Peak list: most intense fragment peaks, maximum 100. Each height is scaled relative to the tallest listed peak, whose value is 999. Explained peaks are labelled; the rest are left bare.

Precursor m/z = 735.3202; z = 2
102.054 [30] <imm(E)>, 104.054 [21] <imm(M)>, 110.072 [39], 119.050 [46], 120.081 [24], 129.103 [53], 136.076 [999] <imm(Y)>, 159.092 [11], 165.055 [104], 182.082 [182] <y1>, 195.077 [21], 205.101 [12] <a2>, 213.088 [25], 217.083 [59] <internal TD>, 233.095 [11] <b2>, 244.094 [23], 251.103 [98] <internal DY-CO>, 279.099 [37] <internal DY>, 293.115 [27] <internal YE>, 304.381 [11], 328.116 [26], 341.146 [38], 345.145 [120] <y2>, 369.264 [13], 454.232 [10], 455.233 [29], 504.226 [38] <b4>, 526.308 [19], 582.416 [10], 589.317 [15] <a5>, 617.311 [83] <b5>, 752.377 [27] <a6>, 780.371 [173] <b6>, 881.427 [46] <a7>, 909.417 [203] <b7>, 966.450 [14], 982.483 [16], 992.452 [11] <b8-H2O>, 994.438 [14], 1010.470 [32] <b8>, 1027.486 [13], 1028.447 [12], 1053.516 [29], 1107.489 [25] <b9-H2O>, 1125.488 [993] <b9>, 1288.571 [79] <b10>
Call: MTRDIYETDYY (99%)
Modified residues: none; Mass error: +5.3 ppm; Intensity explained: 85%; Bonds covered: 8 of 10; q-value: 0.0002; Precursor neutral mass: 1468.626 Da

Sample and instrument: Organism of origin: Homo sapiens. Recorded for this sample: extract: MHC class I immunoprecipitated peptides. Protease digestion: not performed. The peptides were measured on orbitrap.